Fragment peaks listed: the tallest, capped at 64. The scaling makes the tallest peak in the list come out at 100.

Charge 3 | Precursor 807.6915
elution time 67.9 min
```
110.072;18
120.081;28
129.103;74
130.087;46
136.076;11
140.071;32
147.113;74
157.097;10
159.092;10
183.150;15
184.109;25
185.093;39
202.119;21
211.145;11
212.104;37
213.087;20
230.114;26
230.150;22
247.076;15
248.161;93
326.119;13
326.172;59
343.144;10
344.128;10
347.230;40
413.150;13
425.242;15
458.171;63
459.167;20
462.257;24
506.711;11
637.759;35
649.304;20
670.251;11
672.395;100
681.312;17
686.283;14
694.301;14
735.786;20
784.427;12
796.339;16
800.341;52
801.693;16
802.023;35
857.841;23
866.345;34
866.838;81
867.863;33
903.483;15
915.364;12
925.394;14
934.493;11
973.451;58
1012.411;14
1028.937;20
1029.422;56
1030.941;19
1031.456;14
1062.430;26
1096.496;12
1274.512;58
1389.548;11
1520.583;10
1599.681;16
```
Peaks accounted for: 147.113 -> y1 | 248.161 -> y2 | 347.230 -> y3 | 462.257 -> y4 | 672.395 -> y6 | 934.493 -> y8 | 973.451 -> y16^2+ | 1096.496 -> y18^2+ | 230.114 -> b2 | 129.103 -> y1-H2O | 130.087 -> y1-NH3 | 230.150 -> y2-H2O | 212.104 -> b2-H2O | 213.087 -> b2-NH3 | 343.144 -> b3-H2O | 344.128 -> b3-NH3 | 458.171 -> b4-H2O | 670.251 -> b6-H2O | 735.786 -> b12-NH3^2+ | 866.345 -> b14-H2O^2+ | 866.838 -> b14-NH3^2+ | 915.364 -> b15-NH3^2+ | 1029.422 -> b17-NH3^2+ | 202.119 -> a2 | 801.693 -> precursor-H2O^3+ | 802.023 -> precursor-NH3^3+ | 183.150 -> int PL-CO | 211.145 -> int PL | 247.076 -> int MD | 326.172 -> int DPL | 425.242 -> int PLDV | 110.072 -> H immonium | 120.081 -> F immonium
Proposed peptide: QTMDPDHEDRFDFDPLDVTK
Reliability: high
Also possible: none close
Modified residues: none | Precursor mass error: -2.6 ppm | Cleavage: one end was not made by the enzyme | Stretches of unproven order: Q1-T2, M3-D4, P5-D12, F13-D14, P15-L16

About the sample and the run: Protease used: trypsin. Which fragmentation method? HCD.